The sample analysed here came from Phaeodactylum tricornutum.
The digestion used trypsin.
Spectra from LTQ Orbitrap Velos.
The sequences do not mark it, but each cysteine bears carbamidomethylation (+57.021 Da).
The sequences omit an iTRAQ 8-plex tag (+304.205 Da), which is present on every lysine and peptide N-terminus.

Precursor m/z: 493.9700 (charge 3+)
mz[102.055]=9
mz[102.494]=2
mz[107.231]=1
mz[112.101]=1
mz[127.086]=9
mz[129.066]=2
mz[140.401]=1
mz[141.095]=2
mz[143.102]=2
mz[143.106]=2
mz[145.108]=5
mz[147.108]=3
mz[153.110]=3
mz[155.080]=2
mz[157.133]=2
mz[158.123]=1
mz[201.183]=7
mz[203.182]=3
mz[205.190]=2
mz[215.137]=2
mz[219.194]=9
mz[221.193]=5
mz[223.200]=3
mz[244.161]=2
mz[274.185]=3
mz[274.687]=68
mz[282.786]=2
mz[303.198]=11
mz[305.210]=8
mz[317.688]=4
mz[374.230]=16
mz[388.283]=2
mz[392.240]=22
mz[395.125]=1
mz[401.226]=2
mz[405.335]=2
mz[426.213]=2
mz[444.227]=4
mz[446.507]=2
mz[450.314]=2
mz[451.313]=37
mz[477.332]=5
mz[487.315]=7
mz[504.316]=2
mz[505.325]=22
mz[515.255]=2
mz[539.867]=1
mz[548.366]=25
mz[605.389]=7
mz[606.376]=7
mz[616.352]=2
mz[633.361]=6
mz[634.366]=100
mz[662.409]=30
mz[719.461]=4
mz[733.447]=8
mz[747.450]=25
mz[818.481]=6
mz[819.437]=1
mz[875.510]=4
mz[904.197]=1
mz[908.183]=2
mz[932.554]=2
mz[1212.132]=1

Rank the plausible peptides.
SIELAGGPK
Chance of being right: 99%
Lower-ranked matches: nothing close

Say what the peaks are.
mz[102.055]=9 [imm. E]
mz[102.494]=2 [unknown]
mz[107.231]=1 [unknown]
mz[112.101]=1 [unknown]
mz[127.086]=9 [GP-CO internal]
mz[129.066]=2 [AG internal]
mz[140.401]=1 [unknown]
mz[141.095]=2 [unknown]
mz[143.102]=2 [unknown]
mz[143.106]=2 [unknown]
mz[145.108]=5 [unknown]
mz[147.108]=3 [unknown]
mz[153.110]=3 [unknown]
mz[155.080]=2 [GP internal]
mz[157.133]=2 [unknown]
mz[158.123]=1 [unknown]
mz[201.183]=7 [unknown]
mz[203.182]=3 [unknown]
mz[205.190]=2 [unknown]
mz[215.137]=2 [unknown]
mz[219.194]=9 [unknown]
mz[221.193]=5 [unknown]
mz[223.200]=3 [unknown]
mz[244.161]=2 [unknown]
mz[274.185]=3 [unknown]
mz[274.687]=68 [y2^2]
mz[282.786]=2 [unknown]
mz[303.198]=11 [y3^2]
mz[305.210]=8 [cleaved tag]
mz[317.688]=4 [unknown]
mz[374.230]=16 [unknown]
mz[388.283]=2 [unknown]
mz[392.240]=22 [b1]
mz[395.125]=1 [unknown]
mz[401.226]=2 [unknown]
mz[405.335]=2 [unknown]
mz[426.213]=2 [unknown]
mz[444.227]=4 [unknown]
mz[446.507]=2 [unknown]
mz[450.314]=2 [unknown]
mz[451.313]=37 [y1]
mz[477.332]=5 [a2]
mz[487.315]=7 [b2-H2O]
mz[504.316]=2 [unknown]
mz[505.325]=22 [b2]
mz[515.255]=2 [unknown]
mz[539.867]=1 [unknown]
mz[548.366]=25 [y2]
mz[605.389]=7 [y3]
mz[606.376]=7 [a3]
mz[616.352]=2 [b3-H2O]
mz[633.361]=6 [unknown]
mz[634.366]=100 [b3]
mz[662.409]=30 [y4]
mz[719.461]=4 [unknown]
mz[733.447]=8 [y5]
mz[747.450]=25 [b4]
mz[818.481]=6 [b5]
mz[819.437]=1 [unknown]
mz[875.510]=4 [b6]
mz[904.197]=1 [unknown]
mz[908.183]=2 [unknown]
mz[932.554]=2 [unknown]
mz[1212.132]=1 [unknown]

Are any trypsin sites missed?
None.